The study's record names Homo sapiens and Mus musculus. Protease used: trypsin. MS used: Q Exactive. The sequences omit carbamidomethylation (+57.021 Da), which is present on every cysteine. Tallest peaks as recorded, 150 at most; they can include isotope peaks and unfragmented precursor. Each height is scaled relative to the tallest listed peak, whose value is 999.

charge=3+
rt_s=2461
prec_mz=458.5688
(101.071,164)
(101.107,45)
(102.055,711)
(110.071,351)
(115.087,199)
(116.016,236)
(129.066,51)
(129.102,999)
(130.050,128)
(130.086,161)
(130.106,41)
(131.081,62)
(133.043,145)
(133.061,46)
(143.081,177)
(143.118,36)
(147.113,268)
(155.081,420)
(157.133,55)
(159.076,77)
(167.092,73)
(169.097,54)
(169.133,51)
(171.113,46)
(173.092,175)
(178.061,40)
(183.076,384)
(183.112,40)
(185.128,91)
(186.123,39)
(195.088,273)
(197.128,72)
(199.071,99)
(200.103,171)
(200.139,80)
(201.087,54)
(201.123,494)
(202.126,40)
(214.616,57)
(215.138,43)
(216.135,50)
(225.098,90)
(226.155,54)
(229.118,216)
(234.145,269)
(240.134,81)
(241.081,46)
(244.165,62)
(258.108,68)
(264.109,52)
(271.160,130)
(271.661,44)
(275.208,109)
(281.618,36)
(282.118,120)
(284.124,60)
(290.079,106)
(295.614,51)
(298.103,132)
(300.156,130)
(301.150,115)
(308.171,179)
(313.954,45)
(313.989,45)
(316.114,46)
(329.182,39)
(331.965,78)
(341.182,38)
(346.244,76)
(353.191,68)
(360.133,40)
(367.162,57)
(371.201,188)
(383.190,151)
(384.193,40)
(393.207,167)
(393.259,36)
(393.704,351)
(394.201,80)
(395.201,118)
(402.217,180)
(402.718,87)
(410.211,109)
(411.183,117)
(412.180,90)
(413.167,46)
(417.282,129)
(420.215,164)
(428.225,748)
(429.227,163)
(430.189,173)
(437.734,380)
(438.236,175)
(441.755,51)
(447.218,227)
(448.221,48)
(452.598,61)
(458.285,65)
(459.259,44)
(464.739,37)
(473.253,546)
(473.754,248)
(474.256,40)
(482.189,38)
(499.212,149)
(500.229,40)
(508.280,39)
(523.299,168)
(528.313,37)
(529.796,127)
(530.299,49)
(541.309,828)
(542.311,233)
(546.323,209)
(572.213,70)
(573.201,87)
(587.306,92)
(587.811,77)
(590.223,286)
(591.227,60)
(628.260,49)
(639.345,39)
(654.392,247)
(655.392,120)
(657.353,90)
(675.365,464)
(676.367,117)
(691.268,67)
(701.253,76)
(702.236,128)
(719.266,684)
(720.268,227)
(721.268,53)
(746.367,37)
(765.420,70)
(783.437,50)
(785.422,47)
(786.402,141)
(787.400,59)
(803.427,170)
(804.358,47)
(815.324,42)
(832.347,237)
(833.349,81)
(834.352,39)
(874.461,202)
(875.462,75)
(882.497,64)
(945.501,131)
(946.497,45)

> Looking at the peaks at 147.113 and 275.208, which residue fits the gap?
gap=128.095; residue=lysine (K); residue mass=128.095

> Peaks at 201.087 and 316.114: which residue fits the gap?
A residue mass of 115.027, that of aspartate (D), matches the observed gap of 115.027.

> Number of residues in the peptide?
Peptide length = 13 residues.

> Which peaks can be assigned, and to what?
{"101.071": "imm Q", "101.107": "imm K", "102.055": "a1", "129.102": "y1-H2O", "130.086": "y1-NH3", "130.106": "y1-H2O iso1", "147.113": "y1", "173.092": "a2", "183.076": "b2-H2O", "201.087": "b2", "275.208": "y2", "298.103": "b3-H2O", "300.156": "internal ADL", "316.114": "b3", "329.182": "y6-H2O++", "346.244": "y3", "393.207": "y7-H2O++", "393.704": "y7-NH3++", "402.217": "y7++", "402.718": "y7++ iso1", "411.183": "b4-H2O", "417.282": "y4", "437.734": "y8++", "438.236": "y8++ iso1", "464.739": "y9-NH3++", "473.253": "y9++", "473.754": "y9++ iso1", "474.256": "y9++ iso2", "500.229": "b5", "528.313": "y5-H2O", "529.796": "y10++", "530.299": "y10++ iso1", "546.323": "y5", "587.306": "y11++", "587.811": "y11++ iso1", "657.353": "y6-H2O", "675.365": "y6", "676.367": "y6 iso1", "786.402": "y7-NH3", "787.400": "y7-NH3 iso1", "803.427": "y7", "874.461": "y8", "875.462": "y8 iso1", "945.501": "y9", "946.497": "y9 iso1"}

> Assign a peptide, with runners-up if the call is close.
EADLAAQEEAAKK, 0.99
Probably co-isolated: KGDECELLGHSK (3+), giving b2 186.123, y2 234.145, b3 301.150, y3 371.201, y4 428.225, b4 430.189, y5 541.309, b5 590.223, y6 654.392, b6 719.266, y7 783.437, b7 832.347